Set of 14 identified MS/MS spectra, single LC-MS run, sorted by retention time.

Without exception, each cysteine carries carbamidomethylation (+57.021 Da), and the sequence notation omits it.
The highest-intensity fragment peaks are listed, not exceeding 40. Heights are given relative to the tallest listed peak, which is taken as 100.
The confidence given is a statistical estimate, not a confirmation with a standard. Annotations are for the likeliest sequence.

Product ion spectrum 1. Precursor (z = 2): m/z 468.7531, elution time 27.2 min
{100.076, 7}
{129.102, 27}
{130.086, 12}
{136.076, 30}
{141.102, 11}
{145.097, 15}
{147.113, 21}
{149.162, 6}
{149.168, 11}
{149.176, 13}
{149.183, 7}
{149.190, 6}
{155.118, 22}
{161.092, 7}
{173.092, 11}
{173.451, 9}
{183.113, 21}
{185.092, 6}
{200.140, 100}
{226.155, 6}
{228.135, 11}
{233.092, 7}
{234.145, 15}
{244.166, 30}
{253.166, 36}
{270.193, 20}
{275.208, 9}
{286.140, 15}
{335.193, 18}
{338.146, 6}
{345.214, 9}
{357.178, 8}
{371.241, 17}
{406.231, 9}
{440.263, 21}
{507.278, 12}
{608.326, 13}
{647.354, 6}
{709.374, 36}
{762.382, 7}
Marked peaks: [(147.113, "y1 +K"), (234.145, "y2 +S"), (335.193, "y3 +T"), (406.231, "y4 +A"), (507.278, "y5 +T"), (608.326, "y6 +T"), (709.374, "y7 +T"), (228.135, "b2 +NI"), (129.102, "y1-H2O"), (130.086, "y1-NH3"), (200.140, "a2")]
Matches: {"NITTTATSK": "near certain, 99%"}
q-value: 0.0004; Precursor neutral mass: 935.492 Da

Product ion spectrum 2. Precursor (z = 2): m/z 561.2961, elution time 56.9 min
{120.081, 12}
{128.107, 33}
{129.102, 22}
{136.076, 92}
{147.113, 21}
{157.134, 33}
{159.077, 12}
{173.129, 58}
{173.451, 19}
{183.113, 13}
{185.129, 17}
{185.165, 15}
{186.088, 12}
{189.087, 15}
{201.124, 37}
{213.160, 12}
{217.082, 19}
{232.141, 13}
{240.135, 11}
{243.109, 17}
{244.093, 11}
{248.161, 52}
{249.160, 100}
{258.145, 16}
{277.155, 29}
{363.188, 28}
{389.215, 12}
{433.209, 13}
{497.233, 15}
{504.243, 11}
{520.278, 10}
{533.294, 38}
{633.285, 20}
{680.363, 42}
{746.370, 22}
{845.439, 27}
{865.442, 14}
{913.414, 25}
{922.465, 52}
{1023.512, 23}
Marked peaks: [(147.113, "y1 +K"), (389.215, "y3 +NQ"), (504.243, "y4 +D"), (633.285, "y5 +E"), (746.370, "y6 +L"), (845.439, "y7 +V"), (277.155, "b2 +YI"), (129.102, "y1-H2O"), (258.145, "y2-NH3"), (249.160, "a2"), (136.076, "imm(Y)")]
Matches: {"YIVLEDNQK": "near certain, 99%"}
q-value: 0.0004; Precursor neutral mass: 1120.578 Da
Apparently also in the isolation window: VTGGQFGIDTK [z=2] - b2 201.124, y2 248.161, y3 363.188, y5 533.294, y6 680.363, y8 865.442, y9 922.465, y10 1023.512

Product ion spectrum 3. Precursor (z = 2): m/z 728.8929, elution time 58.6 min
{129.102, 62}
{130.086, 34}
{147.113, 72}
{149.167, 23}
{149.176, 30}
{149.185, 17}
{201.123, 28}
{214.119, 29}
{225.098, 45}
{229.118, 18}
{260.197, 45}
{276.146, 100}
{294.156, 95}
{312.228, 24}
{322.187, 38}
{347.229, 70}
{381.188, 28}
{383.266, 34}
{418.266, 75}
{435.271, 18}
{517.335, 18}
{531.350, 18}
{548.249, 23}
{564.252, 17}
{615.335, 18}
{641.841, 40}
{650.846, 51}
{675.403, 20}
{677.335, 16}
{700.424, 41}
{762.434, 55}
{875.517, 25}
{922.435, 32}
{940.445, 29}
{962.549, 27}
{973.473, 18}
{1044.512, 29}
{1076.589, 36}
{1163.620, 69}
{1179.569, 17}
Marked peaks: [(147.113, "y1 +K"), (260.197, "y2 +L"), (347.229, "y3 +S"), (418.266, "y4 +A"), (517.335, "y5 +V"), (675.403, "y7 +GT"), (762.434, "y8 +S"), (875.517, "y9 +I"), (962.549, "y10 +S"), (1076.589, "y11 +N"), (1163.620, "y12 +S"), (650.846, "y13^2 +H"), (294.156, "b3 +GVH"), (381.188, "b4 +S"), (940.445, "b10"), (130.086, "y1-NH3"), (641.841, "y13-H2O^2"), (276.146, "b3-H2O"), (564.252, "b6-H2O"), (677.335, "b7-H2O"), (922.435, "b10-H2O"), (1179.569, "b13-H2O"), (129.102, "a2"), (201.123, "internal-SI"), (225.098, "internal-HS")]
Matches: {"GVHSNSISGTVASLK": "near certain, 99%"}
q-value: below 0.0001; Precursor neutral mass: 1455.771 Da

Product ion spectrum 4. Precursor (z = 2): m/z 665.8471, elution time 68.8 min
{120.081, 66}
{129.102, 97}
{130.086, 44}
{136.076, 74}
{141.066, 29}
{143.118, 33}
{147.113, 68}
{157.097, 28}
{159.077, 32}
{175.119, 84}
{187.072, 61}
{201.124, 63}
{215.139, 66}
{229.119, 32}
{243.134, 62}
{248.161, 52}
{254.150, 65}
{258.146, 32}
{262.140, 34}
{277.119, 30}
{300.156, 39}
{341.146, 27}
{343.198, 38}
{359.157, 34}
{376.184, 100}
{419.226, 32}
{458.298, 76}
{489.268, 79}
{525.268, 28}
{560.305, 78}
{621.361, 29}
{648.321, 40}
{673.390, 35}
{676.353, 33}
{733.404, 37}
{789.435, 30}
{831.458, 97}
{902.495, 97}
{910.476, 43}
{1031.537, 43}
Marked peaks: [(147.113, "y1 +K"), (262.140, "y2 +D"), (376.184, "y3 +N"), (489.268, "y4 +L"), (560.305, "y5 +A"), (673.390, "y6 +L"), (831.458, "y8 +GT"), (902.495, "y9 +A"), (1031.537, "y10 +E"), (187.072, "b2 +AD"), (300.156, "b3 +I"), (129.102, "y1-H2O"), (130.086, "y1-NH3"), (359.157, "y3-NH3"), (159.077, "a2"), (201.124, "internal-DI-CO"), (215.139, "internal-TL"), (229.119, "internal-DI"), (243.134, "internal-IE"), (343.198, "internal-AGTL")]
Matches: {"ADIEAGTLALNDK": "near certain, 99%"}
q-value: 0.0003; Precursor neutral mass: 1329.680 Da

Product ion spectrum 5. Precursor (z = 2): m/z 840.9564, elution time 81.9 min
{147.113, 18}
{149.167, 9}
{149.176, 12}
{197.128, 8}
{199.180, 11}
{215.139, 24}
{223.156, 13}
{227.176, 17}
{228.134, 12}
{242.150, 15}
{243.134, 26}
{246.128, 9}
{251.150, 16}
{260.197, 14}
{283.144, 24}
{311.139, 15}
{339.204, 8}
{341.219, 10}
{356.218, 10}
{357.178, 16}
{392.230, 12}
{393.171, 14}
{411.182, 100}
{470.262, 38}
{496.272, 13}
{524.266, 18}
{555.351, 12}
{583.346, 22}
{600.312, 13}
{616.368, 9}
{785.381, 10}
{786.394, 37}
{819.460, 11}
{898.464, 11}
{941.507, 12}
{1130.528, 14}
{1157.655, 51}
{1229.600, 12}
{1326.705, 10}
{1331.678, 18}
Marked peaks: [(147.113, "y1 +K"), (260.197, "y2 +L"), (819.460, "y8"), (1157.655, "y11 +PLQ"), (411.182, "b3 +CLH"), (524.266, "b4 +L"), (393.171, "b3-H2O"), (246.128, "a2"), (496.272, "a4"), (339.204, "internal-PLQ")]
Matches: {"CLHLPLQSGSSQILK": "very likely, 90%"}
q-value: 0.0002; Precursor neutral mass: 1679.898 Da
Apparently also in the isolation window: ELIASNLVEIGGHTTK [z=2] - b2 243.134, b3 356.218, y6 600.312, y9 941.507, y13 1326.705

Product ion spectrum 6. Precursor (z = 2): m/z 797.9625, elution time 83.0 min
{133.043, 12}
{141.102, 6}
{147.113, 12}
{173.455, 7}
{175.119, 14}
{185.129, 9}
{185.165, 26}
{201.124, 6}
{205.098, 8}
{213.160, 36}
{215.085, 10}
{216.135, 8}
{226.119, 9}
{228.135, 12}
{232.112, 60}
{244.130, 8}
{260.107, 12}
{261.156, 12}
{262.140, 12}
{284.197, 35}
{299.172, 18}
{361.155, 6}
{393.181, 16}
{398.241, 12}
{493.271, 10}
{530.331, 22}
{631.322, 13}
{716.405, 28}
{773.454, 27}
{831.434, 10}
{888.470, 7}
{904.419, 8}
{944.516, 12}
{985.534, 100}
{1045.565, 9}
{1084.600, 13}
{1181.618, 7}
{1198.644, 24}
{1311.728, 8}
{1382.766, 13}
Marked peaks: [(175.119, "y1 +R"), (530.331, "y4 +IIE"), (773.454, "y6 +KD"), (985.534, "y8 +PD"), (493.271, "y8^2"), (1084.600, "y9 +V"), (1198.644, "y10 +N"), (1311.728, "y11 +L"), (1382.766, "y12 +A"), (213.160, "b2 +VI"), (284.197, "b3 +A"), (1181.618, "y10-NH3"), (185.165, "a2"), (185.129, "internal-IA"), (216.135, "internal-DK-CO"), (228.135, "internal-LN"), (244.130, "internal-DK"), (299.172, "internal-ALN"), (398.241, "internal-ALNV")]
Matches: {"VIALNVPDKDIIER": "near certain, 99%"}
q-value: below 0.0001; Precursor neutral mass: 1593.910 Da

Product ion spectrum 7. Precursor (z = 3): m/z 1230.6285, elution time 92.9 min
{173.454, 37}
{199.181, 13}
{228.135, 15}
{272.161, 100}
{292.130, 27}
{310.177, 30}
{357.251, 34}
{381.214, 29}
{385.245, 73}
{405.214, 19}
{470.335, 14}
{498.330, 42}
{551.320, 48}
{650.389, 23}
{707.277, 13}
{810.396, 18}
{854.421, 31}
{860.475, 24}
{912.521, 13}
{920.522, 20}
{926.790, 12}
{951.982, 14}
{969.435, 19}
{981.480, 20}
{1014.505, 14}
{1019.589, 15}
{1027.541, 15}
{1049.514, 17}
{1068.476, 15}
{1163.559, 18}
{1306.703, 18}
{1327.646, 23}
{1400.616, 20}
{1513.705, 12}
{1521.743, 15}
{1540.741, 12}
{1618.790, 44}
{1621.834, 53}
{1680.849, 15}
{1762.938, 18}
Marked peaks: [(310.177, "y2 +YK"), (381.214, "y3 +A"), (551.320, "y5 +GL"), (650.389, "y6 +V"), (912.521, "y8 +YV"), (1027.541, "y9 +D"), (1327.646, "y12 +GQD"), (1521.743, "y14 +GH"), (1618.790, "y15 +P"), (1049.514, "y20^2"), (272.161, "b3 +TGL"), (385.245, "b4 +I"), (498.330, "b5 +I"), (920.522, "b9"), (1019.589, "b10 +V"), (1306.703, "b13 +TAD"), (1762.938, "b19"), (357.251, "a4"), (470.335, "a5"), (228.135, "internal-GAV"), (405.214, "internal-GLAY")]
Matches: {"TGLIILGDHVTADAGTGAVHTAPGHGQDDYVVGLAYK": "very likely, 90%"}
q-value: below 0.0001; Precursor neutral mass: 3688.864 Da

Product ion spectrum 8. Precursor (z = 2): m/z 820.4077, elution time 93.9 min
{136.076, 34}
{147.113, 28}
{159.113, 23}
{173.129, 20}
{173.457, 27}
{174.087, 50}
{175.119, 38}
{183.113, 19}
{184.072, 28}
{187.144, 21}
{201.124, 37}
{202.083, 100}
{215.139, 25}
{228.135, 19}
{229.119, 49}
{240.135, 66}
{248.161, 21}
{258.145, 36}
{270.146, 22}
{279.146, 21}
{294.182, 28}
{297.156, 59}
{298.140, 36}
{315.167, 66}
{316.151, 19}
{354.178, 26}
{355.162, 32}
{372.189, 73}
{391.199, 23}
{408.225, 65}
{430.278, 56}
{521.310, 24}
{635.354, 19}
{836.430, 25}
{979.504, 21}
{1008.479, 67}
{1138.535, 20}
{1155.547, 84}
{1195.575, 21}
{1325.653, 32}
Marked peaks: [(147.113, "y1 +K"), (294.182, "y2 +F"), (408.225, "y3 +N"), (521.310, "y4 +I"), (635.354, "y5 +N"), (836.430, "y7 +NS"), (1008.479, "y9 +GD"), (1155.547, "y10 +F"), (1325.653, "y12 +GI"), (202.083, "b2 +NS"), (315.167, "b3 +I"), (372.189, "b4 +G"), (391.199, "y3-NH3"), (184.072, "b2-H2O"), (297.156, "b3-H2O"), (298.140, "b3-NH3"), (354.178, "b4-H2O"), (355.162, "b4-NH3"), (174.087, "a2"), (173.129, "internal-SI-CO"), (183.113, "internal-SI-H2O"), (201.124, "internal-SI"), (228.135, "internal-NI"), (240.135, "internal-SIG-H2O"), (258.145, "internal-SIG")]
Matches: {"NSIGIFGDNSNINFK": "near certain, 99%"}
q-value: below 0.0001; Precursor neutral mass: 1638.801 Da

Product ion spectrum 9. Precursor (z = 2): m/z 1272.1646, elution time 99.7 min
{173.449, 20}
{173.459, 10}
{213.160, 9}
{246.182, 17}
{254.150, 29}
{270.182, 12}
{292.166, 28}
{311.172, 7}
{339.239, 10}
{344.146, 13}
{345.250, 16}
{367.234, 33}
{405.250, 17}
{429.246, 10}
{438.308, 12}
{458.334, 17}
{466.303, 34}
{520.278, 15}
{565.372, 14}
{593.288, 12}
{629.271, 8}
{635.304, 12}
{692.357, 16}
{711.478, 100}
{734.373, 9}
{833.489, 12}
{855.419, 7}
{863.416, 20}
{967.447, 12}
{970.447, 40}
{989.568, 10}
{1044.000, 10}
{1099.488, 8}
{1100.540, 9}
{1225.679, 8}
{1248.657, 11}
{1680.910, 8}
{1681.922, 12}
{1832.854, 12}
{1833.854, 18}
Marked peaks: [(246.182, "y2 +VK"), (345.250, "y3 +V"), (458.334, "y4 +L"), (711.478, "y7 +PGV"), (989.568, "y9 +YD"), (1680.910, "y15"), (292.166, "b2 +YK"), (405.250, "b3 +I"), (520.278, "b4 +D"), (635.304, "b5 +D"), (734.373, "b6 +V"), (863.416, "b7 +E"), (1832.854, "b15"), (213.160, "internal-VL"), (254.150, "internal-PGV"), (270.182, "internal-GVL"), (344.146, "internal-IDD"), (367.234, "internal-PGVL"), (466.303, "internal-PGVLV"), (565.372, "internal-PGVLVV"), (593.288, "internal-PIMNH"), (692.357, "internal-PIMNHV"), (1681.922, "y15 13C"), (1833.854, "b15 13C")]
Matches: {"YKIDDVEPIMNHVYDPGVLVVK": "near certain, 99%"}
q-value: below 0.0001; Precursor neutral mass: 2542.315 Da

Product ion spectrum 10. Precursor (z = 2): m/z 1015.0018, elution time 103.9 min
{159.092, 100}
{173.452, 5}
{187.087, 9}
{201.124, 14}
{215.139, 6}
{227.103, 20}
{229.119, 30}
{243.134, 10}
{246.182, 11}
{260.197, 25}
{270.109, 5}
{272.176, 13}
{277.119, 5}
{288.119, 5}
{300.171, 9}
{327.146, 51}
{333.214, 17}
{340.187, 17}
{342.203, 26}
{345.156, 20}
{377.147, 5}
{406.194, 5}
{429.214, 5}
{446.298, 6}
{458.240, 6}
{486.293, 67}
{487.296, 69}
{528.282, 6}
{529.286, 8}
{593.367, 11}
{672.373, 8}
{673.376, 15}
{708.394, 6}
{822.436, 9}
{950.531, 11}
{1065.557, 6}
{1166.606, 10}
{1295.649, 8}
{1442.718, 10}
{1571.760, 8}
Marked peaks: [(246.182, "y2 +VK"), (333.214, "y3 +S"), (446.298, "y4 +L"), (593.367, "y5 +F"), (708.394, "y6 +D"), (822.436, "y7 +N"), (950.531, "y8 +K"), (1065.557, "y9 +D"), (1166.606, "y10 +T"), (1295.649, "y11 +E"), (1442.718, "y12 +F"), (1571.760, "y13 +E"), (345.156, "b3 +GTW"), (458.240, "b4 +L"), (327.146, "b3-H2O"), (201.124, "internal-LS"), (215.139, "internal-LE-CO"), (243.134, "internal-LE"), (272.176, "internal-WL-CO"), (277.119, "internal-EF"), (300.171, "internal-WL"), (377.147, "internal-NDF"), (429.214, "internal-WLE"), (159.092, "imm(W)")]
Matches: {"GTWLEFETDKNDFLSVK": "near certain, 99%"}
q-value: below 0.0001; Precursor neutral mass: 2027.989 Da

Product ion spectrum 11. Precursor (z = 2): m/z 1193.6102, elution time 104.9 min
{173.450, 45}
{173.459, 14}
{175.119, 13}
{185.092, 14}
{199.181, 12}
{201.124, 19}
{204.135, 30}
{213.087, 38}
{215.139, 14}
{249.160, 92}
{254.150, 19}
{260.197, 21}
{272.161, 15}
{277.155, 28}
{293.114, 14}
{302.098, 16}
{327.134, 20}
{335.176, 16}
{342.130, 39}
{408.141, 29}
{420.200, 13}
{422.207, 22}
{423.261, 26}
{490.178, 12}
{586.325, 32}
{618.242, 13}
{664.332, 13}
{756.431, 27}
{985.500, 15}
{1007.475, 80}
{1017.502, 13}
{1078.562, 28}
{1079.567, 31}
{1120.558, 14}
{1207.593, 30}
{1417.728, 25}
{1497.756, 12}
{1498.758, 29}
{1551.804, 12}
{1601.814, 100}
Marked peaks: [(175.119, "y1 +R"), (1007.475, "y9"), (1120.558, "y10 +L"), (1207.593, "y11 +S"), (1417.728, "y13 +PI"), (1601.814, "y15 +PS"), (272.161, "b3 +IAS"), (254.150, "b3-H2O"), (302.098, "internal-EGD")]
Matches: {"IASIEGDVPSPISLPSGCVFQGR": "very likely, 90%"}
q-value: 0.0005; Precursor neutral mass: 2385.206 Da

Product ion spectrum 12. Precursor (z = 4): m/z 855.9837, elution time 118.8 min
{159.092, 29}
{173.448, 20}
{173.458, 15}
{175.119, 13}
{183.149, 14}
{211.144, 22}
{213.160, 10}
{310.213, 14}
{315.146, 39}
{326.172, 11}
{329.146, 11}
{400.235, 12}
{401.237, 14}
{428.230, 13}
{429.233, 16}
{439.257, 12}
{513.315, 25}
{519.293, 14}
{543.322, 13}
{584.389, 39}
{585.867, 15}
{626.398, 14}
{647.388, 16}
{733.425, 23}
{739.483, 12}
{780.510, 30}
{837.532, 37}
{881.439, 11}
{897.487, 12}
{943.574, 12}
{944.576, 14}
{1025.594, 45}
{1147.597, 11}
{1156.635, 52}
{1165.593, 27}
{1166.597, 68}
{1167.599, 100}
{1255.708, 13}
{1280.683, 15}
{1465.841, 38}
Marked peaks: [(584.389, "y5"), (780.510, "y7 +PV"), (837.532, "y8 +G"), (1025.594, "y10 +GM"), (1156.635, "y11 +M"), (1255.708, "y12 +V"), (1465.841, "y14 +PL"), (733.425, "y14^2"), (897.487, "y18^2"), (519.293, "b4"), (647.388, "b5 +K"), (543.322, "b9^2"), (310.213, "internal-PLV"), (326.172, "internal-DPL"), (329.146, "internal-GGVD"), (439.257, "internal-PLVE")]
Matches: {"KYNLKPLVEIVATGTGGVDPLVMGMGPVPAIRK": "very likely, 90%"}
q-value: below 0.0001; Precursor neutral mass: 3419.906 Da

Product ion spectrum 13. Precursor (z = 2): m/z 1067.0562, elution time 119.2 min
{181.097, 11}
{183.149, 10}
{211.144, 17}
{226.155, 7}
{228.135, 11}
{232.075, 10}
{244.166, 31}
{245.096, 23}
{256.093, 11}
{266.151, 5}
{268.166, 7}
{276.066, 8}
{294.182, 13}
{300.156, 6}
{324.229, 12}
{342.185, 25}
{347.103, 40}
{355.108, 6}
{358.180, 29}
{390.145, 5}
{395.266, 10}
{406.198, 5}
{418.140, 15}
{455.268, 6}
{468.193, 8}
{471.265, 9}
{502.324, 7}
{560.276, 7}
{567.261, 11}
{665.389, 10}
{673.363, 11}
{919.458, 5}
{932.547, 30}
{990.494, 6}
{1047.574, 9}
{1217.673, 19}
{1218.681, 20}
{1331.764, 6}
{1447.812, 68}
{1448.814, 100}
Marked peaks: [(244.166, "y2 +PK"), (919.458, "y8"), (990.494, "y9 +A"), (245.096, "b2 +M[Oxidation]P"), (358.180, "b3 +L"), (471.265, "b4 +I"), (226.155, "y2-H2O"), (181.097, "b2-CH4SO"), (294.182, "b3-CH4SO")]
Matches: {"M[Oxidation]PLIAFNINLATTNMDIPK": "very likely, 90%"}
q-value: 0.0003; Precursor neutral mass: 2132.098 Da

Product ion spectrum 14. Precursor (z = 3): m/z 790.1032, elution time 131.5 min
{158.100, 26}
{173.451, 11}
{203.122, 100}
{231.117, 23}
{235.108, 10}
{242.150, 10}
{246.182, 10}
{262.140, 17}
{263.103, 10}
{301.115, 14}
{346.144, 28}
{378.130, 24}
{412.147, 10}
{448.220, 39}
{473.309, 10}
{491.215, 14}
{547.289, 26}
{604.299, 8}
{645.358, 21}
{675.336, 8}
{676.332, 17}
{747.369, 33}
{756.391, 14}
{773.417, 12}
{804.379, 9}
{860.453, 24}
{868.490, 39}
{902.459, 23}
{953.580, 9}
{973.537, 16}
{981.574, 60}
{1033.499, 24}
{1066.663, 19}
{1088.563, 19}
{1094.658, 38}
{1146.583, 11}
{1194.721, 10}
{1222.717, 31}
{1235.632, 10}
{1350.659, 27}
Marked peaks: [(246.182, "y2 +VK"), (473.309, "y4 +QV"), (645.358, "y6 +GD"), (773.417, "y7 +Q"), (902.459, "y8 +E"), (1033.499, "y9 +M"), (1146.583, "y10 +L"), (868.490, "b8"), (981.574, "b9 +L"), (1094.658, "b10 +I"), (1222.717, "b11 +Q"), (756.391, "y7-NH3"), (953.580, "a9"), (1066.663, "a10"), (1194.721, "a11"), (301.115, "internal-QGD")]
Matches: {"GLEGLRLELIQLMEQGDQVVK": "near certain, 99%"}
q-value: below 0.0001; Precursor neutral mass: 2367.288 Da
Apparently also in the isolation window: MVDFDLLAEVWDK [z=2] - b2 231.117, y2 262.140, b3 346.144, y3 448.220, y4 547.289, y5 676.332, y6 747.369, y7 860.453, y8 973.537, y9 1088.563, y10 1235.632, y11 1350.659

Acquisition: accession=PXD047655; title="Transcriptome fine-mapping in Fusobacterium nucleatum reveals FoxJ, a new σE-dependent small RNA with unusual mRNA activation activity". Sample origin: Fusobacterium nucleatum subsp. nucleatum ATCC 23726. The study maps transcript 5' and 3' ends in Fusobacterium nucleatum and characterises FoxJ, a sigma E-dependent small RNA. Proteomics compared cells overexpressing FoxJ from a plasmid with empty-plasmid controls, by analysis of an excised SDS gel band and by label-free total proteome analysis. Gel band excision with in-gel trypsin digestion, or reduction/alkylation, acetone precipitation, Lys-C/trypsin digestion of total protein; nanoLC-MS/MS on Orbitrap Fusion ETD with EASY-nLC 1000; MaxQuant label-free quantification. Sample conditions: strain: ATCC 23726; material: cells; genome: NZ_CP028109.1. Proteolytic enzyme: trypsin. Setup: Orbitrap Fusion, HCD.